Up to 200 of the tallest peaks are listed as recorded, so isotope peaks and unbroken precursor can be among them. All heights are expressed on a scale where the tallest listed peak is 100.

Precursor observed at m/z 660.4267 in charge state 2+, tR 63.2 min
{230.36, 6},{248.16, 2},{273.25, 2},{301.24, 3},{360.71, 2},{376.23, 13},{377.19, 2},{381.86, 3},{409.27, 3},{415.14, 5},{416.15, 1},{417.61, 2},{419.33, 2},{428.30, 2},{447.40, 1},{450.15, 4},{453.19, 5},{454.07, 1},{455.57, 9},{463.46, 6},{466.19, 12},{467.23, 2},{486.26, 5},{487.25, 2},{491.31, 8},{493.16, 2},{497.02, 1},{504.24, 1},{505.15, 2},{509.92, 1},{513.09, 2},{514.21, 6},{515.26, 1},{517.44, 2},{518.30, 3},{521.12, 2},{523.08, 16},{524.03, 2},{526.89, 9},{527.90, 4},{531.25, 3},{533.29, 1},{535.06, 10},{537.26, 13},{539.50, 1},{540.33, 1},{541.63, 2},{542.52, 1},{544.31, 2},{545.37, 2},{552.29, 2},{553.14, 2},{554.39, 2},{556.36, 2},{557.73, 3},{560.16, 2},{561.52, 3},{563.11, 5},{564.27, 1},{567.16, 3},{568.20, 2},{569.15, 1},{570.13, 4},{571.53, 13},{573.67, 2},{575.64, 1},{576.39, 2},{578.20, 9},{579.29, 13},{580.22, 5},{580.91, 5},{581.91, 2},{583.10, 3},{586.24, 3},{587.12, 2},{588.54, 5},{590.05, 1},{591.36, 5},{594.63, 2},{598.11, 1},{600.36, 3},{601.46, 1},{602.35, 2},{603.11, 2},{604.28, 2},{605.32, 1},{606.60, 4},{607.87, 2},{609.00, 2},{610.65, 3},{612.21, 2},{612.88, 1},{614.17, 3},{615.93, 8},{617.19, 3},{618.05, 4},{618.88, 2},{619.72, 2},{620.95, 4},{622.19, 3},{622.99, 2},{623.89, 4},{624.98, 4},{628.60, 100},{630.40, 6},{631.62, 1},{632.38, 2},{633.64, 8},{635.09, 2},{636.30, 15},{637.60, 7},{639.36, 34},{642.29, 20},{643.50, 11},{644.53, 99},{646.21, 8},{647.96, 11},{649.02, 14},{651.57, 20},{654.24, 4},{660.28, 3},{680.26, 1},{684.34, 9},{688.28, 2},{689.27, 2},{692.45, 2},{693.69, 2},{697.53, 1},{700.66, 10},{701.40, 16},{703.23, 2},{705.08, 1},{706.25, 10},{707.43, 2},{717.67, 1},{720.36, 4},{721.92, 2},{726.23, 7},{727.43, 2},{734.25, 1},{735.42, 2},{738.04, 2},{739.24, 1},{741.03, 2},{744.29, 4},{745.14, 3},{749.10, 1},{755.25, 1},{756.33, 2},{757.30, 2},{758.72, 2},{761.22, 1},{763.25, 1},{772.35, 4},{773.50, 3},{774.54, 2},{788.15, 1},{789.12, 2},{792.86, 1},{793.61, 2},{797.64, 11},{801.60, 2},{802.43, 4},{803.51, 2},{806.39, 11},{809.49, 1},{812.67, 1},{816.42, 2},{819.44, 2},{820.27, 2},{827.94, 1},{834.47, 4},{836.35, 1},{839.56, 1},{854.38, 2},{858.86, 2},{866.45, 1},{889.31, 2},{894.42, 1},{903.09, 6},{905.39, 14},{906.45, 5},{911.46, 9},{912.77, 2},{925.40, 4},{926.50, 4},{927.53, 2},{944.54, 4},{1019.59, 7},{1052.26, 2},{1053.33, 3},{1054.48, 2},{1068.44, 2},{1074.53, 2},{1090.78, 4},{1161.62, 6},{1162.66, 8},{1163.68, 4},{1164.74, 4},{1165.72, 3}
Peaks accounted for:
* 376.23 = y1
* 523.08 = y2
* 636.30 = y3
* 806.39 = y4
* 905.39 = y5
* 1019.59 = y6
* 301.24 = b1
* 415.14 = b2
* 514.21 = b3
* 684.34 = b4
* 797.64 = b5
* 944.54 = b6
* 926.50 = b6-H2O
* 486.26 = a3
* 651.57 = precursor-H2O++
* 377.19 = y1 M+1
* 416.15 = b2 M+1
* 515.26 = b3 M+1
* 524.03 = y2 M+1
* 906.45 = y5 M+1
* 927.53 = b6-H2O M+1
Peptide: [TMT6plex]-ANVK[Acetyl]IFK[TMT6plex]
Estimated confidence: 90%
Modified residues: a TMT 6/10/11-plex tag on the N-terminus, acetylation on K4 and a TMT 6/10/11-plex tag on K7 | Formula: C57[13C]8H108N12[15N]2O14 | Calculated monoisotopic mass: 1318.8379 Da | Mass error: +0.8 ppm | Matched intensity: 16% | Cleavages seen: 6 of 6 | Neutral mass: 1318.839 Da | Residues the ladder does not order: none

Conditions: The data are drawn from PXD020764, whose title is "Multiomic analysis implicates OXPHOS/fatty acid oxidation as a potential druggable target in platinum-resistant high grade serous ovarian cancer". Sample source (organism): Homo sapiens. Recorded for this sample: material: cells; health: high grade serous ovarian cancer; extract: acetyl-lysine peptide enrichment (acetylome); multiplexed conditions: cell line pairs (platinum-sensitive and resistant), carboplatin 8 h, 24 h or vehicle, plus bridge channel. Proteolysis: trypsin. Measured on Orbitrap Fusion (CID). Fragments were measured at unit resolution, so match them within 0.5 m/z.